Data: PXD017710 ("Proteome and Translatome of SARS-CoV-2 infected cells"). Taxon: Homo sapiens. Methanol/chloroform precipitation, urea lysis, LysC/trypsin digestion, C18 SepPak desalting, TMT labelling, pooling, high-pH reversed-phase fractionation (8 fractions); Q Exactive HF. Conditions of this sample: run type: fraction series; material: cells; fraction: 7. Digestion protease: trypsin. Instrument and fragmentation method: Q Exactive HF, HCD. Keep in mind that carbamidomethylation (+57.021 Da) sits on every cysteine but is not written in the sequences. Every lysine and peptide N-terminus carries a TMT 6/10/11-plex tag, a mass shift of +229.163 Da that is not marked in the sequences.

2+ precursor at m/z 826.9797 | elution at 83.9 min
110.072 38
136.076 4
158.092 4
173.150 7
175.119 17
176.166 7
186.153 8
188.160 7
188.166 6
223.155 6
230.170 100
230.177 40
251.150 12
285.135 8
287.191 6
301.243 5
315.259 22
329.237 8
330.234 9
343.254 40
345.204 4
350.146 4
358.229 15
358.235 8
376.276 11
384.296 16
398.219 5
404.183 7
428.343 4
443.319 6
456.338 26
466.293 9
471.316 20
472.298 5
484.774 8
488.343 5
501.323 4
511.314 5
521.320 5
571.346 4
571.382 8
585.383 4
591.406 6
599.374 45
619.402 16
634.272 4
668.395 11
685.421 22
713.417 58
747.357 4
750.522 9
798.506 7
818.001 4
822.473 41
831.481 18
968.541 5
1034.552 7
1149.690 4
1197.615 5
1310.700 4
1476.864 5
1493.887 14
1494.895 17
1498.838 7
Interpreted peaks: y1 (175.119); y6 (822.473); y8 (1034.552); y9 (1197.615); y10 (1310.700); b1 (343.254); b2 (456.338); b3 (619.402); b5 (831.481); b6 (968.541); b6++ (484.774); y1-NH3 (158.092); y4-NH3 (521.320); a1 (315.259); a2 (428.343); a3 (591.406); internal-PDH (350.146); internal-FHL (398.219); internal-PDHFH (634.272); internal-PDHFHL (747.357); H immonium (110.072); Y immonium (136.076); cleaved tag (230.170)
Candidates:
* LLYPDHFHLLR, 0.99
PTMs: only the fixed ones
Matched intensity: 45%
Protein: Serine/threonine-protein phosphatase 5 (PPP5C, P53041)
Protein positions: 291-301
Species: Homo sapiens
Measured neutral mass: 1651.945 Da